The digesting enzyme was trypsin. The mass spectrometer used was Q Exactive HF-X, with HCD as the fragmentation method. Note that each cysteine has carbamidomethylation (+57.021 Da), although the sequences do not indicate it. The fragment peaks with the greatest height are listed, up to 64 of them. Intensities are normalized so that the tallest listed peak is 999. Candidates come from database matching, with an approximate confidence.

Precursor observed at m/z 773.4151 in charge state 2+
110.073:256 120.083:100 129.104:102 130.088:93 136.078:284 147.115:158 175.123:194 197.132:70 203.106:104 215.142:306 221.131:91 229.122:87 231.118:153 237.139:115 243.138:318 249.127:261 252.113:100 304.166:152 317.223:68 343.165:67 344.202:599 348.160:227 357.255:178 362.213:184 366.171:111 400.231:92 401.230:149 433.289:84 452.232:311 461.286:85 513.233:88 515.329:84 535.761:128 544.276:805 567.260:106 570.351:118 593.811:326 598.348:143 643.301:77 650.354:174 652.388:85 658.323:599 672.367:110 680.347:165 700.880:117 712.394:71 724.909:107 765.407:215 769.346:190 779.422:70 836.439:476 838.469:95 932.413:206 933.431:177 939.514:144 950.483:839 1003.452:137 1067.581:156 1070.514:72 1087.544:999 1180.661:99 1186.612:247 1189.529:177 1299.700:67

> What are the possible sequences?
{"TTYLQTWHGTPLK": "very strong"}

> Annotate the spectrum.
ion	m/z
y1	147.115
y3	357.255
y5	515.329
y6	652.388
y7	838.469
y8	939.514
y9	1067.581
y10	1180.661
y11^2+	672.367
b2	203.106
b3	366.171
y1-H2O	129.104
y1-NH3	130.088
b3-H2O	348.160
b9-H2O	1070.514
b9-H2O^2+	535.761
H immonium	110.073
Y immonium	136.078
Likely also present: FTIVHNGVIDNYR, 2+, precursor 774.41. Ions: y1 175.123, b2 249.127, b3 362.213, y3 452.232, b4 461.286, y4 567.260, y5 680.347, y7 836.439, y8 950.483, y9 1087.544, y10 1186.612, y11 1299.700